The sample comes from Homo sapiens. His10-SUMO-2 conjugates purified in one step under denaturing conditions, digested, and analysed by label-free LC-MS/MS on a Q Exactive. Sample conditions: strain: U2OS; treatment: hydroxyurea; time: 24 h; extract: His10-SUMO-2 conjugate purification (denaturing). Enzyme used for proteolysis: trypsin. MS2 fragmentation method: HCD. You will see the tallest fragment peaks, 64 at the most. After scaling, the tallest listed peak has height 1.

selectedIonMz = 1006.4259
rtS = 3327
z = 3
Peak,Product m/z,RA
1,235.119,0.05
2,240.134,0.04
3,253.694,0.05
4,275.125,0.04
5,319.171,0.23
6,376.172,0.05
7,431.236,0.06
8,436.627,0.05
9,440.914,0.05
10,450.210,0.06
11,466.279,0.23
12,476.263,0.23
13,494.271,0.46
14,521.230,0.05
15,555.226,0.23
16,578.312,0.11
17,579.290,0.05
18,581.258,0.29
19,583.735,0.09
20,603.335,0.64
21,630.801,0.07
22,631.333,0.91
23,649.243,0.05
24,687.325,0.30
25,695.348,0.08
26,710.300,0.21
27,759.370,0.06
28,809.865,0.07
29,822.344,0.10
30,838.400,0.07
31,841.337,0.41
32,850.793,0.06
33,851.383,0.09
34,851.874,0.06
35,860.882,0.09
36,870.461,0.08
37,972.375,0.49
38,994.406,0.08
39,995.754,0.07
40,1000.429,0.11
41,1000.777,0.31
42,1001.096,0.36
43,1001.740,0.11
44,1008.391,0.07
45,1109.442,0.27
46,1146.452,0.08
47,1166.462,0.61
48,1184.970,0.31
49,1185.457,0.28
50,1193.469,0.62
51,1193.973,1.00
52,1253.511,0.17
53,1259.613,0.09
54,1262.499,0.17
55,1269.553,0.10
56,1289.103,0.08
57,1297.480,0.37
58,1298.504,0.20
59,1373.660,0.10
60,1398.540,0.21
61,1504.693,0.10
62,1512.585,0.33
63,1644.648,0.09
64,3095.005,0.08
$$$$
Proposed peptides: {"AALTHHPAAMSNGNMNTMGHMMEMMGSR via the M+1 peak": "90%"}
Modifications: none
Calculated monoisotopic mass: 3015.2523 Da
Intensity explained: 77%
Source protein: Cyclic AMP-responsive element-binding protein 5 (CREB5, Q02930)
Residues: 238-265
Taxon: Homo sapiens
Observed mass: 3016.256 Da (M+1 peak)
Matched peaks: 1193.97 y22++ isotope | 631.33 b6 | 603.34 a6 | 1193.47 y22++ | 1166.46 y10 | 972.38 y8 | 494.27 b5 | 841.34 y7 | 1297.48 y11 | 1512.59 y13 | 1184.97 y22-NH3++ | 687.33 b14++ | 581.26 y5 | 1109.44 y9 | 555.23 y9++ | 319.17 y3 | 476.26 b5-H2O | 466.28 a5 | 1398.54 y12 | 710.30 y6 | 1253.51 y23-NH3++ | 1000.43 precursor-NH3+++ | 1504.69 b15 | 1373.66 b14 | 583.74 y10++ | 851.38 b17-H2O++ | 1259.61 b13 | 870.46 b9 | 809.87 b16++ | 1008.39 y18++ | 450.21 y4 | 851.87 b17-NH3++ | 376.17 internal THH | 649.24 y11++ | 235.12 internal HP | 240.13 internal PAA | 275.13 internal HH